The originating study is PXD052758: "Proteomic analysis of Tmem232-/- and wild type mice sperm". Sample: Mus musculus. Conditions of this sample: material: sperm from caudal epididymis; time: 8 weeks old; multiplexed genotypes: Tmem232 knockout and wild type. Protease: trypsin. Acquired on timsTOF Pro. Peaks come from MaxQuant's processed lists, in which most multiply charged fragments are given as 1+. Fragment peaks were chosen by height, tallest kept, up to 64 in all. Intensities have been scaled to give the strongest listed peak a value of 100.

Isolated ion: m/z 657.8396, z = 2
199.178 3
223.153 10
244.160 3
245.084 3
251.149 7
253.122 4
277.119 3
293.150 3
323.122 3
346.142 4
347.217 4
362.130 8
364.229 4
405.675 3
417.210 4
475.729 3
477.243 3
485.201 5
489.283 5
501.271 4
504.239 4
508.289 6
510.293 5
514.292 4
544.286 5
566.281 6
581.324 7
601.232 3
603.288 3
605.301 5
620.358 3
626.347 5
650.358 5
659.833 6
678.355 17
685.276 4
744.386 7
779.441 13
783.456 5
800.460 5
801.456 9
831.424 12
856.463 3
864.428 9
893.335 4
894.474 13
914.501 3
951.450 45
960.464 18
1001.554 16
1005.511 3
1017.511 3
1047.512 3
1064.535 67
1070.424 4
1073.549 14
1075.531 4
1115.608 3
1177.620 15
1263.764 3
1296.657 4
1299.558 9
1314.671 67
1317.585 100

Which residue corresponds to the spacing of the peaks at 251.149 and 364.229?
A residue mass of 113.084, that of leucine or isoleucine (L/I), matches the observed gap of 113.080.

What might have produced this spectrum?
HLLSGEFDQLR (99%)

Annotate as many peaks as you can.
y5 678.355, y7 864.428, y8 951.450, y9 1064.535, y10 1177.620, b2 251.149, b3 364.229, b5 508.289, y9-NH3 1047.512, a2 223.153, p 1314.671